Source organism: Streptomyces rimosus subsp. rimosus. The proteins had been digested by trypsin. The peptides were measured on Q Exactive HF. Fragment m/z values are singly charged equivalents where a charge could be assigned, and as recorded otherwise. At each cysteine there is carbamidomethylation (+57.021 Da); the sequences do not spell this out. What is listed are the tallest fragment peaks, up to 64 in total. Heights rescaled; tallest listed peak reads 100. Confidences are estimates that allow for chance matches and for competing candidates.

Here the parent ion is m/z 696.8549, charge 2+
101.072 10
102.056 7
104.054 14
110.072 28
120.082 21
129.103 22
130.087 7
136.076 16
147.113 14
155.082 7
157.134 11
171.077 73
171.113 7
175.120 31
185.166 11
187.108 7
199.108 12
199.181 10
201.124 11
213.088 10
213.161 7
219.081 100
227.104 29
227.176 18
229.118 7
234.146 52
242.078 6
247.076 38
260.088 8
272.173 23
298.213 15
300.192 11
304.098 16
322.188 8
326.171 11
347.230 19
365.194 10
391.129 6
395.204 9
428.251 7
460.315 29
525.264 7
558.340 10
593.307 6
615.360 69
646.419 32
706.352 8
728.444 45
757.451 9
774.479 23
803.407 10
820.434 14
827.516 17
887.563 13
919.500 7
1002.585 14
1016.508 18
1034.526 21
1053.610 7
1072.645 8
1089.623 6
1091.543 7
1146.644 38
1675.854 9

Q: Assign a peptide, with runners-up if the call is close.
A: DMGSDLQSVLISK
Posterior probability: 0.99

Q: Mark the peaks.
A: 147.113 (y1), 234.146 (y2), 347.230 (y3), 460.315 (y4), 646.419 (y6), 774.479 (y7), 887.563 (y8), 1002.585 (y9), 1089.623 (y10), 1146.644 (y11), 247.076 (b2), 304.098 (b3), 391.129 (b4), 129.103 (y1-H2O), 130.087 (y1-NH3), 757.451 (y7-NH3), 219.081 (a2), 242.078 (internal-GSD-H2O), 260.088 (internal-GSD), 300.192 (internal-SVL), 428.251 (internal-LQSV), 101.072 (imm Q), 104.054 (imm M)